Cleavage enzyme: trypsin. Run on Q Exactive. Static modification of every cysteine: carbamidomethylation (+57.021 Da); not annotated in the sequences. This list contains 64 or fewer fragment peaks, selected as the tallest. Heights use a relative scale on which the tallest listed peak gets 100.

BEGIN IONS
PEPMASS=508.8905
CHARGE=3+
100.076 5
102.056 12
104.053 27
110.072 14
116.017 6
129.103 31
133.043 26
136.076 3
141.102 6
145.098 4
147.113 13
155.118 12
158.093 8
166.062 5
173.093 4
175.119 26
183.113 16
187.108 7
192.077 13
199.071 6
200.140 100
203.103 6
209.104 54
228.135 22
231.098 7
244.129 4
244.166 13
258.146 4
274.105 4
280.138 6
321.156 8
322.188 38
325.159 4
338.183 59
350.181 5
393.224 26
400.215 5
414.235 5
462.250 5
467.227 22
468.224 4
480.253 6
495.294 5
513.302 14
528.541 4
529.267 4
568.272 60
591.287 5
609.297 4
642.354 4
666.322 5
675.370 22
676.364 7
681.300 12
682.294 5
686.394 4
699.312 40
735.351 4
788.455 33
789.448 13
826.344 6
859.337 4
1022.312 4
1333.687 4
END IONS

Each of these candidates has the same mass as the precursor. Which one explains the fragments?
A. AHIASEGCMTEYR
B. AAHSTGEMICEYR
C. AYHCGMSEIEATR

A; AHIASEGCMTEYR. Matched b and y ions: 13 for A, 5 for B and 1 for C.

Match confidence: 99%
Identified fragments: 175.119 (y1), 338.183 (y2), 467.227 (y3), 568.272 (y4), 699.312 (y5), 859.337 (y6), 209.104 (b2), 322.188 (b3), 393.224 (b4), 480.253 (b5), 609.297 (b6), 666.322 (b7), 826.344 (b8), 158.093 (y1-NH3), 321.156 (y2-NH3), 681.300 (y5-H2O), 682.294 (y5-NH3), 462.250 (b5-H2O), 591.287 (b6-H2O), 203.103 (internal TE-CO), 231.098 (internal TE), 274.105 (internal SEG), 102.056 (imm E), 104.053 (imm M), 110.072 (imm H), 133.043 (imm C(cam)), 136.076 (imm Y)